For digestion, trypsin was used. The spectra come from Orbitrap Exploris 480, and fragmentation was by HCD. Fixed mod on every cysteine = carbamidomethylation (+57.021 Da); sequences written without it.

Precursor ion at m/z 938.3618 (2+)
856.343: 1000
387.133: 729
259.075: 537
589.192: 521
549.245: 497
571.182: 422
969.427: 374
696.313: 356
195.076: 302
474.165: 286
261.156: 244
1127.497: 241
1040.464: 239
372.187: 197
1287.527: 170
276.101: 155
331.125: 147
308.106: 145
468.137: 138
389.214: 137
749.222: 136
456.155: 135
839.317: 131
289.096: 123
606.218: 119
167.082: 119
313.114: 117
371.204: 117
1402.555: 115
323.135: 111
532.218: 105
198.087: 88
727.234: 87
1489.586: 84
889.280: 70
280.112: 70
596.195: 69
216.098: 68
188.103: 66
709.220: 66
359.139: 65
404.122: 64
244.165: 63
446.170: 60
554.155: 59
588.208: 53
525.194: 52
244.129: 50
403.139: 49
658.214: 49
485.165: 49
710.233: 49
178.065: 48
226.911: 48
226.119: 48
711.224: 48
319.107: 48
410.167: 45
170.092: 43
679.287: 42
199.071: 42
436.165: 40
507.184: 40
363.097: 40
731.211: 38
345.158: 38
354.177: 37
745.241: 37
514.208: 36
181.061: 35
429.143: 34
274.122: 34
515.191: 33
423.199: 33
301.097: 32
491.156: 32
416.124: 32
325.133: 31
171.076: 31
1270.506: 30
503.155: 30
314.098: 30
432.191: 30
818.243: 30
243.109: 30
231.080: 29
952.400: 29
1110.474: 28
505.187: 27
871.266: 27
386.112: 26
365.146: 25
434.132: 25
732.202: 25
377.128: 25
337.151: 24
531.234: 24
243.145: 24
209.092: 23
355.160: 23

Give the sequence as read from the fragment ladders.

Precursor: m/z 938.3618; charge: 2+; neutral mass: 1874.709 Da.

Series: y; read from: C-terminus; start: water plus a proton (19.018):
y2 261.156: +242.138 = possibly E + L/I, or K + N (order not shown)
y3 389.214: +128.058 = Q
y4 549.245: +160.031 = C(+57.02)
y5 696.313: +147.068 = F
y6 856.343: +160.030 = C(+57.02)
y7 969.427: +113.084 = L/I
y8 1040.464: +71.037 = A
y9 1127.497: +87.033 = S
y10 1287.527: +160.030 = C(+57.02)
y11 1402.555: +115.028 = D
y12 1489.586: +87.031 = S
End of the y ladder to MH+: 386.13 = a stretch that the mass alone does not identify

The b series goes from the N-terminus, and its starting value is a proton (1.007):
b2 259.075: +258.068 = a mass that would fit E + E
b3 387.133: +128.058 = Q
b4 474.165: +87.032 = S
b5 589.192: +115.027 = D
b6 749.222: +160.030 = C(+57.02)

What the steps support is {258.068}QSDCSALCFCQ{242.138}; they leave the rest open. Leu and Ile weigh the same, so both are written L.

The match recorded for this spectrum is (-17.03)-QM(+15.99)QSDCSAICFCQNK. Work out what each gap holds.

258.068 Da is (-17.03)-QM(+15.99), whose residues add up to 258.067.
242.138 Da is NK, whose residues add up to 242.138.
Its calculated mass is 1874.706 Da, and the precursor gives 1874.709.

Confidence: confident
Labelled peaks:
- int(QS-CO), 188.103
- b2-CH4SO, 195.076
- int(QS-H2O), 198.087
- int(QS), 216.098
- a2, 231.080
- int(QN), 243.109
- y2-H2O, 243.145
- y2-NH3, 244.129
- b2, 259.075
- y2, 261.156
- int(IC), 274.122
- int(M(+15.99)Q), 276.101
- int(CF-CO), 280.112
- int(CQ), 289.096
- int(CSA-H2O), 301.097
- int(CF), 308.106
- int(QSD-H2O), 313.114
- int(CSA), 319.107
- b3-CH4SO, 323.135
- int(QSD), 331.125
- int(AIC), 345.158
- a3, 359.139
- int(SDC), 363.097
- y3-H2O, 371.204
- y3-NH3, 372.187
- b3, 387.133
- y3, 389.214
- int(CQN), 403.139
- b4-CH4SO, 410.167
- int(CSAI), 432.191
- int(DCSA), 434.132
- int(FCQ), 436.165
- a4, 446.170
- b4-H2O, 456.155
- int(CFC), 468.137
- b4, 474.165
- int(QSDC), 491.156
- b5-CH4SO, 525.194
- y4-H2O, 531.234
- y4-NH3, 532.218
- y4, 549.245
- b5-H2O, 571.182
- b5, 589.192
- int(CFCQ), 596.195
- y5-NH3, 679.287
- y5, 696.313
- b6-H2O, 731.211
- b6-NH3, 732.202
- b6, 749.222
- b7-H2O, 818.243
- y6-NH3, 839.317
- y6, 856.343
- b8-H2O, 889.280
- y7-NH3, 952.400
- y7, 969.427
- y8, 1040.464
- y9-NH3, 1110.474
- y9, 1127.497
- y10-NH3, 1270.506
- y10, 1287.527
- y11, 1402.555
- y12, 1489.586